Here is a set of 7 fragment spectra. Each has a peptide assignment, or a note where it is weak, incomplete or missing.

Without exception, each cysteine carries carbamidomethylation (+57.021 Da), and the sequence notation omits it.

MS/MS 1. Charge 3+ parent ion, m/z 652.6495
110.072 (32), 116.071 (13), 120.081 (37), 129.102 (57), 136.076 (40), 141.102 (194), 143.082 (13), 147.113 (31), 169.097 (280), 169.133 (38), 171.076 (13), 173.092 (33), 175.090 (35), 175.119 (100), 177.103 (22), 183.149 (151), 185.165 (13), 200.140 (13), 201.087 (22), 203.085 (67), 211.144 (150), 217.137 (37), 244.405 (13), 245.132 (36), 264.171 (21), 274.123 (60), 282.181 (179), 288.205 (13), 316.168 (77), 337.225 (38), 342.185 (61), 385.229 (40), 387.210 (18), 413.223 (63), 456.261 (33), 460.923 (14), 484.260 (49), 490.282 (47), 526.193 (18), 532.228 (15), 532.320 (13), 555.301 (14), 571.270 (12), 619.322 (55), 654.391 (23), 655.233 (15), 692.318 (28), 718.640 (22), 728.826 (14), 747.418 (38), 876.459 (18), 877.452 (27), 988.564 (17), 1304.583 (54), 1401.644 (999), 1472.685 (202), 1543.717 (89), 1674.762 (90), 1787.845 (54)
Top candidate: APLMAAPD(-18.01)W(+15.99)EEKEMALR
Probability: 85%
Alternatives: something else, probability 15%
Theoretical neutral mass: 1954.9281 Da
Annotated peaks:
110.072 (32) = ?, 116.071 (13) = ?, 120.081 (37) = ?, 129.102 (57) = ?, 136.076 (40) = ?, 141.102 (194) = a2, 143.082 (13) = int(AA), 147.113 (31) = ?, 169.097 (280) = b2, 169.133 (38) = ?, 171.076 (13) = ?, 173.092 (33) = ?, 175.090 (35) = int(MA-CO), 175.119 (100) = y1, 177.103 (22) = ?, 183.149 (151) = int(PL-CO), 185.165 (13) = ?, 200.140 (13) = ?, 201.087 (22) = ?, 203.085 (67) = int(MA), 211.144 (150) = int(PL), 217.137 (37) = int(LM-CO), 244.405 (13) = ?, 245.132 (36) = int(LM), 264.171 (21) = b3-H2O, 274.123 (60) = int(MAA), 282.181 (179) = b3, 288.205 (13) = y2, 316.168 (77) = int(LMA), 337.225 (38) = ?, 342.185 (61) = int(PLM), 385.229 (40) = a4, 387.210 (18) = ?, 413.223 (63) = b4, 456.261 (33) = a5, 460.923 (14) = ?, 484.260 (49) = b5, 490.282 (47) = y4, 526.193 (18) = int(PD(-18.01)W(+15.99)E), 532.228 (15) = ?, 532.320 (13) = ?, 555.301 (14) = b6, 571.270 (12) = ?, 619.322 (55) = y5, 654.391 (23) = ?, 655.233 (15) = int(PD(-18.01)W(+15.99)EE), 692.318 (28) = y11-H2O^2+, 718.640 (22) = ?, 728.826 (14) = ?, 747.418 (38) = y6, 876.459 (18) = y7, 877.452 (27) = ?, 988.564 (17) = ?, 1304.583 (54) = y10, 1401.644 (999) = y11, 1472.685 (202) = y12, 1543.717 (89) = y13, 1674.762 (90) = y14, 1787.845 (54) = y15

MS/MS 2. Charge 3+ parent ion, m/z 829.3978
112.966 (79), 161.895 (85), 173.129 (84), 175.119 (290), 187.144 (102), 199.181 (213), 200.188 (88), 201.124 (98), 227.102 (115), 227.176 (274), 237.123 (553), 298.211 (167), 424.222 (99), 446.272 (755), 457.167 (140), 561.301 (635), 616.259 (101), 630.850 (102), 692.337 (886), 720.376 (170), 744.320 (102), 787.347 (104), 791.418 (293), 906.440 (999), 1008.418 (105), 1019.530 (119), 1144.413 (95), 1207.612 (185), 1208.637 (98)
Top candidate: TYPEEM(+15.99)IQTGISTIDVMN(+0.98)SIAR
Probability: 85%
Alternatives: something else, probability 15%
Theoretical neutral mass: 2485.1716 Da
Annotated peaks:
112.966 (79) = ?, 161.895 (85) = ?, 173.129 (84) = int(IS-CO), 175.119 (290) = y1, 187.144 (102) = ?, 199.181 (213) = ?, 200.188 (88) = ?, 201.124 (98) = int(IS), 227.102 (115) = int(PE), 227.176 (274) = ?, 237.123 (553) = a2, 298.211 (167) = ?, 424.222 (99) = ?, 446.272 (755) = y4, 457.167 (140) = ?, 561.301 (635) = y5, 616.259 (101) = ?, 630.850 (102) = ?, 692.337 (886) = y6, 720.376 (170) = ?, 744.320 (102) = ?, 787.347 (104) = ?, 791.418 (293) = y7, 906.440 (999) = y8, 1008.418 (105) = b8, 1019.530 (119) = y9, 1144.413 (95) = ?, 1207.612 (185) = y11, 1208.637 (98) = ?

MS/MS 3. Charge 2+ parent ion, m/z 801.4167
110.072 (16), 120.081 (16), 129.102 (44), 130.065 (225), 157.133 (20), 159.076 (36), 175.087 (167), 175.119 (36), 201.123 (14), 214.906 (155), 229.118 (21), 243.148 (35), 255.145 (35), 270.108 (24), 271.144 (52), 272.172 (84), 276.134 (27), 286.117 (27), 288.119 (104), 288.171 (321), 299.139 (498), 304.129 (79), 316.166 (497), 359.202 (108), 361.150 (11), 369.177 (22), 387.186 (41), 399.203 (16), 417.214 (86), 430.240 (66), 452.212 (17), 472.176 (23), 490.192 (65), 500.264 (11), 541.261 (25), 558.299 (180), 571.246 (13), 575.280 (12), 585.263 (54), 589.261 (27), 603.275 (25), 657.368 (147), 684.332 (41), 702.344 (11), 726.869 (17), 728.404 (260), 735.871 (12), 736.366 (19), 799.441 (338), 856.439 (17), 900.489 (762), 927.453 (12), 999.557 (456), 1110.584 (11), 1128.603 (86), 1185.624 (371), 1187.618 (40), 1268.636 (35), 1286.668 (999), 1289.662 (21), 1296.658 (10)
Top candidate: LW(+15.99)TGEVTAAVQASPR
Probability: 75%
Alternatives: something else, probability 25%
Annotated peaks:
110.072 (16) = ?, 120.081 (16) = ?, 129.102 (44) = ?, 130.065 (225) = ?, 157.133 (20) = ?, 159.076 (36) = int(TG), 175.087 (167) = ?, 175.119 (36) = y1, 201.123 (14) = int(VT), 214.906 (155) = ?, 229.118 (21) = int(EV), 243.148 (35) = ?, 255.145 (35) = y2-NH3, 270.108 (24) = int(TGE-H2O), 271.144 (52) = ?, 272.172 (84) = y2, 276.134 (27) = int(W(+15.99)T-CO), 286.117 (27) = int(W(+15.99)T-H2O), 288.119 (104) = int(TGE), 288.171 (321) = a2, 299.139 (498) = ?, 304.129 (79) = int(W(+15.99)T), 316.166 (497) = b2, 359.202 (108) = y3, 361.150 (11) = int(W(+15.99)TG), 369.177 (22) = ?, 387.186 (41) = int(TGEV), 399.203 (16) = b3-H2O, 417.214 (86) = b3, 430.240 (66) = y4, 452.212 (17) = ?, 472.176 (23) = ?, 490.192 (65) = int(W(+15.99)TGE), 500.264 (11) = ?, 541.261 (25) = ?, 558.299 (180) = y5, 571.246 (13) = ?, 575.280 (12) = a5, 585.263 (54) = b5-H2O, 589.261 (27) = ?, 603.275 (25) = b5, 657.368 (147) = y6, 684.332 (41) = b6-H2O, 702.344 (11) = b6, 726.869 (17) = ?, 728.404 (260) = y7, 735.871 (12) = y14-H2O^2+, 736.366 (19) = y14-NH3^2+, 799.441 (338) = y8, 856.439 (17) = ?, 900.489 (762) = y9, 927.453 (12) = b9-H2O, 999.557 (456) = y10, 1110.584 (11) = y11-H2O, 1128.603 (86) = y11, 1185.624 (371) = y12, 1187.618 (40) = ?, 1268.636 (35) = ?, 1286.668 (999) = y13, 1289.662 (21) = ?, 1296.658 (10) = ?

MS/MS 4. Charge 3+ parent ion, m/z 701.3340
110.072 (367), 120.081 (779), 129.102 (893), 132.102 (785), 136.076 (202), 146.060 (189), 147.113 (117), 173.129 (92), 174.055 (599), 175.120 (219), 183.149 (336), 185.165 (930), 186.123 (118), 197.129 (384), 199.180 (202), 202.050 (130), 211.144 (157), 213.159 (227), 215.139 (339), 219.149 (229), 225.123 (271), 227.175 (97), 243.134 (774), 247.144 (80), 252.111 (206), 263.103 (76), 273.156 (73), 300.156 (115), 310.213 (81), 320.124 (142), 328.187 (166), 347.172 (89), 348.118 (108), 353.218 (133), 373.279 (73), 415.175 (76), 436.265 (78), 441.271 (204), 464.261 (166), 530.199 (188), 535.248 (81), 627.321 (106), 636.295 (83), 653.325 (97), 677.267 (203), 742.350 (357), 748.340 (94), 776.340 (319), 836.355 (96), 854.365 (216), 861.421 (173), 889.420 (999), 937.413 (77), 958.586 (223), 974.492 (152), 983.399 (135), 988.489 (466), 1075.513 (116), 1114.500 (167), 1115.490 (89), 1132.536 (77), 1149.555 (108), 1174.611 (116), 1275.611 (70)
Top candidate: LVGGHYDFVSGKFDTW(+31.99)EL
Probability: 65%
Alternatives: something else, probability 35%
Annotated peaks:
110.072 (367) = Imm-H, 120.081 (779) = Imm-F, 129.102 (893) = ?, 132.102 (785) = y1, 136.076 (202) = Imm-Y, 146.060 (189) = ?, 147.113 (117) = ?, 173.129 (92) = ?, 174.055 (599) = ?, 175.120 (219) = ?, 183.149 (336) = ?, 185.165 (930) = a2, 186.123 (118) = int(GK), 197.129 (384) = ?, 199.180 (202) = ?, 202.050 (130) = ?, 211.144 (157) = ?, 213.159 (227) = b2, 215.139 (339) = ?, 219.149 (229) = int(FV-CO), 225.123 (271) = ?, 227.175 (97) = ?, 243.134 (774) = y2-H2O, 247.144 (80) = int(FV), 252.111 (206) = int(GGH), 263.103 (76) = int(DF), 273.156 (73) = int(SGK), 300.156 (115) = ?, 310.213 (81) = ?, 320.124 (142) = int(TW(+31.99)), 328.187 (166) = ?, 347.172 (89) = ?, 348.118 (108) = int(W(+31.99)E), 353.218 (133) = ?, 373.279 (73) = ?, 415.175 (76) = ?, 436.265 (78) = a5, 441.271 (204) = ?, 464.261 (166) = b5, 530.199 (188) = ?, 535.248 (81) = ?, 627.321 (106) = b6, 636.295 (83) = ?, 653.325 (97) = ?, 677.267 (203) = y5-H2O, 742.350 (357) = b7, 748.340 (94) = ?, 776.340 (319) = ?, 836.355 (96) = ?, 854.365 (216) = ?, 861.421 (173) = a8, 889.420 (999) = b8, 937.413 (77) = ?, 958.586 (223) = ?, 974.492 (152) = ?, 983.399 (135) = ?, 988.489 (466) = b9, 1075.513 (116) = b10, 1114.500 (167) = y9, 1115.490 (89) = ?, 1132.536 (77) = b11, 1149.555 (108) = ?, 1174.611 (116) = ?, 1275.611 (70) = ?

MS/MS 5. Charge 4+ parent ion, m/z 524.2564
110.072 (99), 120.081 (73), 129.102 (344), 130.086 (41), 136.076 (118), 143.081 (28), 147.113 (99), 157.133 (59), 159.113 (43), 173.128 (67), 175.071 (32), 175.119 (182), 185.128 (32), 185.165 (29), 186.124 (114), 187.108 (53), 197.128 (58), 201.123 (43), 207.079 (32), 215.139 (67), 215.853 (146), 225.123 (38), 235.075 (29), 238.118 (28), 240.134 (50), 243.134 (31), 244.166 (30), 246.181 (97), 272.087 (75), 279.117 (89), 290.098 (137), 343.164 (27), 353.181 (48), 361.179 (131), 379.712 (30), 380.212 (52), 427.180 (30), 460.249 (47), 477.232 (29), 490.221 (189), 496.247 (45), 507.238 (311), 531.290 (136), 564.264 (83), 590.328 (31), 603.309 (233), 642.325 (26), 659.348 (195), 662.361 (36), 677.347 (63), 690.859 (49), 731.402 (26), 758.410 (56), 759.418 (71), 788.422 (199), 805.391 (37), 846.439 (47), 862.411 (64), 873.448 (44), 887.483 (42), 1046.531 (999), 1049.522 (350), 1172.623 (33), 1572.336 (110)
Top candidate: M(+15.99)SGGDHIHAGT(+27.99)VVGKLEGER
Probability: 85%
Alternatives: something else, probability 15%
Theoretical neutral mass: 2092.9960 Da
Annotated peaks:
110.072 (99) = Imm-H, 120.081 (73) = ?, 129.102 (344) = ?, 130.086 (41) = ?, 136.076 (118) = ?, 143.081 (28) = ?, 147.113 (99) = ?, 157.133 (59) = ?, 159.113 (43) = ?, 173.128 (67) = ?, 175.071 (32) = ?, 175.119 (182) = y1, 185.128 (32) = ?, 185.165 (29) = ?, 186.124 (114) = ?, 187.108 (53) = ?, 197.128 (58) = ?, 201.123 (43) = ?, 207.079 (32) = a2, 215.139 (67) = ?, 215.853 (146) = ?, 225.123 (38) = ?, 235.075 (29) = b2, 238.118 (28) = ?, 240.134 (50) = ?, 243.134 (31) = ?, 244.166 (30) = ?, 246.181 (97) = ?, 272.087 (75) = ?, 279.117 (89) = ?, 290.098 (137) = ?, 343.164 (27) = ?, 353.181 (48) = ?, 361.179 (131) = y3, 379.712 (30) = ?, 380.212 (52) = ?, 427.180 (30) = ?, 460.249 (47) = ?, 477.232 (29) = ?, 490.221 (189) = y4, 496.247 (45) = ?, 507.238 (311) = ?, 531.290 (136) = ?, 564.264 (83) = ?, 590.328 (31) = ?, 603.309 (233) = y5, 642.325 (26) = ?, 659.348 (195) = ?, 662.361 (36) = ?, 677.347 (63) = ?, 690.859 (49) = y13^2+, 731.402 (26) = y6, 758.410 (56) = ?, 759.418 (71) = ?, 788.422 (199) = y7, 805.391 (37) = ?, 846.439 (47) = ?, 862.411 (64) = ?, 873.448 (44) = y16^2+, 887.483 (42) = y8, 1046.531 (999) = ?, 1049.522 (350) = ?, 1172.623 (33) = y11, 1572.336 (110) = ?

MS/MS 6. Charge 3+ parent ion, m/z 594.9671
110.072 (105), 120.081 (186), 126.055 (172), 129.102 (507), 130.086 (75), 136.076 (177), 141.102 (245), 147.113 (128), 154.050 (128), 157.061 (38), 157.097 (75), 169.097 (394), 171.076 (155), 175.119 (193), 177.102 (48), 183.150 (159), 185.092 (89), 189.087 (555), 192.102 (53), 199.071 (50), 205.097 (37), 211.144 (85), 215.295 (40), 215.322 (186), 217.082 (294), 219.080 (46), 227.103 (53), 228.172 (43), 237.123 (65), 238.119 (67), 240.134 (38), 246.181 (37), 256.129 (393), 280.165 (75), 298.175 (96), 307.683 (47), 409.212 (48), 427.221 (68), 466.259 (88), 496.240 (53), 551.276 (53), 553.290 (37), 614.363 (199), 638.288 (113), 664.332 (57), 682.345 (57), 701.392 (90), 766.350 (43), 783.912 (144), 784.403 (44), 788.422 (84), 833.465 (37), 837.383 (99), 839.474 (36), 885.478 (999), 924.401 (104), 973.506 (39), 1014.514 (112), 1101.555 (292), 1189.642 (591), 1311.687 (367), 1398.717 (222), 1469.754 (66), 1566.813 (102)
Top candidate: SEPASPISEPSSPS(+27.99)KVR
Probability: 85%
Alternatives: something else, probability 15%
Theoretical neutral mass: 1781.8796 Da
Annotated peaks:
110.072 (105) = ?, 120.081 (186) = ?, 126.055 (172) = ?, 129.102 (507) = ?, 130.086 (75) = ?, 136.076 (177) = ?, 141.102 (245) = int(PA-CO), 147.113 (128) = ?, 154.050 (128) = ?, 157.061 (38) = ?, 157.097 (75) = int(SP-CO), 169.097 (394) = int(PA), 171.076 (155) = ?, 175.119 (193) = y1, 177.102 (48) = ?, 183.150 (159) = int(PI-CO), 185.092 (89) = int(SP), 189.087 (555) = a2, 192.102 (53) = ?, 199.071 (50) = b2-H2O, 205.097 (37) = ?, 211.144 (85) = int(PI), 215.295 (40) = ?, 215.322 (186) = ?, 217.082 (294) = b2, 219.080 (46) = ?, 227.103 (53) = int(EP), 228.172 (43) = int(KV), 237.123 (65) = ?, 238.119 (67) = int(PAS-H2O), 240.134 (38) = ?, 246.181 (37) = ?, 256.129 (393) = int(PAS), 280.165 (75) = int(SPI-H2O), 298.175 (96) = int(SPI), 307.683 (47) = y5^2+, 409.212 (48) = ?, 427.221 (68) = int(PISE), 466.259 (88) = ?, 496.240 (53) = ?, 551.276 (53) = y10^2+, 553.290 (37) = ?, 614.363 (199) = y5, 638.288 (113) = ?, 664.332 (57) = b7-H2O, 682.345 (57) = b7, 701.392 (90) = y6, 766.350 (43) = ?, 783.912 (144) = y15^2+, 784.403 (44) = ?, 788.422 (84) = y7, 833.465 (37) = ?, 837.383 (99) = ?, 839.474 (36) = ?, 885.478 (999) = y8, 924.401 (104) = ?, 973.506 (39) = ?, 1014.514 (112) = y9, 1101.555 (292) = y10, 1189.642 (591) = ?, 1311.687 (367) = y12, 1398.717 (222) = y13, 1469.754 (66) = y14, 1566.813 (102) = y15

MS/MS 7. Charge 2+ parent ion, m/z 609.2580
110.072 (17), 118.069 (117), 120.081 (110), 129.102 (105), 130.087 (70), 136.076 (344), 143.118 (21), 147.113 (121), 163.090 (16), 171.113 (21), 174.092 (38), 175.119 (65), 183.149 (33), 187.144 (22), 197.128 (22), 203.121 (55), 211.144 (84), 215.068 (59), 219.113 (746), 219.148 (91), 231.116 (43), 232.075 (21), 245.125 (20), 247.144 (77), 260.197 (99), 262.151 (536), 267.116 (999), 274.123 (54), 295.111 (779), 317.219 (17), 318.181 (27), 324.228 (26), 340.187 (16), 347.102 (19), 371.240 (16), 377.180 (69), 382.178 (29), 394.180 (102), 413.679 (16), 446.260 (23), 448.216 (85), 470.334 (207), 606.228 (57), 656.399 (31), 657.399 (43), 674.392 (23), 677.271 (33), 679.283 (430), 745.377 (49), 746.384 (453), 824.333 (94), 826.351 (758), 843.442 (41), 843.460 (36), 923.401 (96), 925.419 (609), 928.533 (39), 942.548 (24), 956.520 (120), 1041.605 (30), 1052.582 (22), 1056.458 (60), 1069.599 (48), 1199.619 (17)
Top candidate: YMVFACS(-18.01)DSR
Probability: 85%
Alternatives: YMVFACSD(-18.01)SR, probability 5%
The site of the modification is ambiguous.
Theoretical neutral mass: 1216.5005 Da
Annotated peaks for the leading candidate:
110.072 (17) = ?, 118.069 (117) = ?, 120.081 (110) = Imm-F, 129.102 (105) = ?, 130.087 (70) = ?, 136.076 (344) = Imm-Y, 143.118 (21) = ?, 147.113 (121) = ?, 163.090 (16) = ?, 171.113 (21) = ?, 174.092 (38) = ?, 175.119 (65) = y1, 183.149 (33) = ?, 187.144 (22) = ?, 197.128 (22) = ?, 203.121 (55) = ?, 211.144 (84) = ?, 215.068 (59) = ?, 219.113 (746) = ?, 219.148 (91) = ?, 231.116 (43) = ?, 232.075 (21) = ?, 245.125 (20) = y2-NH3, 247.144 (77) = ?, 260.197 (99) = ?, 262.151 (536) = y2, 267.116 (999) = a2, 274.123 (54) = ?, 295.111 (779) = b2, 317.219 (17) = ?, 318.181 (27) = int(VFA), 324.228 (26) = ?, 340.187 (16) = ?, 347.102 (19) = ?, 371.240 (16) = ?, 377.180 (69) = y3, 382.178 (29) = ?, 394.180 (102) = b3, 413.679 (16) = ?, 446.260 (23) = ?, 448.216 (85) = ?, 470.334 (207) = ?, 606.228 (57) = y5, 656.399 (31) = ?, 657.399 (43) = ?, 674.392 (23) = ?, 677.271 (33) = y6, 679.283 (430) = ?, 745.377 (49) = ?, 746.384 (453) = ?, 824.333 (94) = y7, 826.351 (758) = ?, 843.442 (41) = ?, 843.460 (36) = ?, 923.401 (96) = y8, 925.419 (609) = ?, 928.533 (39) = ?, 942.548 (24) = ?, 956.520 (120) = ?, 1041.605 (30) = ?, 1052.582 (22) = ?, 1056.458 (60) = ?, 1069.599 (48) = ?, 1199.619 (17) = ?

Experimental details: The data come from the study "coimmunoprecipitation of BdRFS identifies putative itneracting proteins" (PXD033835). Source species: Brachypodium distachyon. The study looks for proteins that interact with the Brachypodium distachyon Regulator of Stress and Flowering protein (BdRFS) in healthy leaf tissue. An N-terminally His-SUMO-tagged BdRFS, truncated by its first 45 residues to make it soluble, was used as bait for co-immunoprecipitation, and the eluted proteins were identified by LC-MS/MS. Digestion was done with trypsin. For these measurements the instrument was Q Exactive HF. The peak lists were processed by MaxQuant, which moves fragments of known charge to their 1+ m/z.